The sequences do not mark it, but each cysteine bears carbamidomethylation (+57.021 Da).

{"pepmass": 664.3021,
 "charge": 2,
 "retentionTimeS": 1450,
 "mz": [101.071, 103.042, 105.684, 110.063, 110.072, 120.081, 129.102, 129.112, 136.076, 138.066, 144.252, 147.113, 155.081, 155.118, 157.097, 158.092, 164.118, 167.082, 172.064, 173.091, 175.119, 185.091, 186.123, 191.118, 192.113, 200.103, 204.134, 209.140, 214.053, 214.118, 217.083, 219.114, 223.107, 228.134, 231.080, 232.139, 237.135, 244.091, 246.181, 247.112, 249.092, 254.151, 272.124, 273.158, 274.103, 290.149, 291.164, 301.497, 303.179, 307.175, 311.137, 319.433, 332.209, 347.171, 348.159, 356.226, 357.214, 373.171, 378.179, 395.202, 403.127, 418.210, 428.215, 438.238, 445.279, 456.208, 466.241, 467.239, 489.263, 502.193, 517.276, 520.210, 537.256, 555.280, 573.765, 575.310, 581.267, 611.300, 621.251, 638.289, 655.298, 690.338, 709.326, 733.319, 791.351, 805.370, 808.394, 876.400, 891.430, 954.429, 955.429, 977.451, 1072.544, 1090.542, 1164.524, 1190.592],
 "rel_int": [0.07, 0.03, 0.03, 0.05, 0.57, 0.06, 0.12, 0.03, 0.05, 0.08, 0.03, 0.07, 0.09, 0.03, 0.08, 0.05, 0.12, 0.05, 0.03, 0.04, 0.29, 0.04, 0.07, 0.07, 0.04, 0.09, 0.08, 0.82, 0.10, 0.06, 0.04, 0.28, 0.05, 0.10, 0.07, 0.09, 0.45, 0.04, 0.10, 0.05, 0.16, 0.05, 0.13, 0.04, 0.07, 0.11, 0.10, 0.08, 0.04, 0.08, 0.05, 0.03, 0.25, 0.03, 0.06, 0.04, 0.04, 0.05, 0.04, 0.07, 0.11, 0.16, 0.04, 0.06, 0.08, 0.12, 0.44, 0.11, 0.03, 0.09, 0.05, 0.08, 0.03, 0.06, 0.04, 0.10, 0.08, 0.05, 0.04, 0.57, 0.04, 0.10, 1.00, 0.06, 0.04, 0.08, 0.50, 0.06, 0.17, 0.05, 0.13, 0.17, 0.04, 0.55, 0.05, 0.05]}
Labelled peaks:
- 175.119: y1
- 232.139: y2
- 395.202: y3
- 466.241: y4
- 581.267: y5
- 638.289: y6
- 709.326: y7
- 808.394: y8
- 955.429: y9
- 157.097: b2
- 272.124: b3
- 373.171: b4
- 520.210: b5
- 158.092: y1-NH3
- 378.179: y3-NH3
- 311.137: y6-NH3 2+
- 891.430: y9-CH4SO
- 1164.524: y12-CH4SO
- 456.208: b5-CH4SO
- 502.193: b5-H2O
- 555.280: b6-CH4SO
- 129.102: a2
- 655.298: precursor-H2O 2+
- 228.134: internal-VAG
- 244.091: internal-AGD
- 274.103: internal-GDT
- 348.159: internal-TM(+15.99)V
- 129.112: imm. R
- 136.076: imm. Y
Match: VGDTM(+15.99)VAGDAYGR - 99%
Modifications: oxidation on M5 | Molecular formula: C54H86N16O21S | Theoretical neutral mass: 1326.5874 Da | Error: +1.7 ppm | Explained intensity: 40% | Bonds covered: 11 of 12 | Observed mass: 1326.590 Da | Order not shown by the fragments: V1-G2
Probably co-isolated: HVLTADDEATVR/2 at m/z 663.84, with b2 237.135, y5 575.310, y6 690.338, y7 805.370, y8 876.400, y9 977.451, y10 1090.542

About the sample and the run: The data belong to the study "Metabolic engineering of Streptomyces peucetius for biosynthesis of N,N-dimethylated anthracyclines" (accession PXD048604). Biological source: Streptomyces peucetius subsp. caesius. Enzyme used for proteolysis: trypsin. Acquisition details: instrument Q Exactive HF, fragmentation HCD.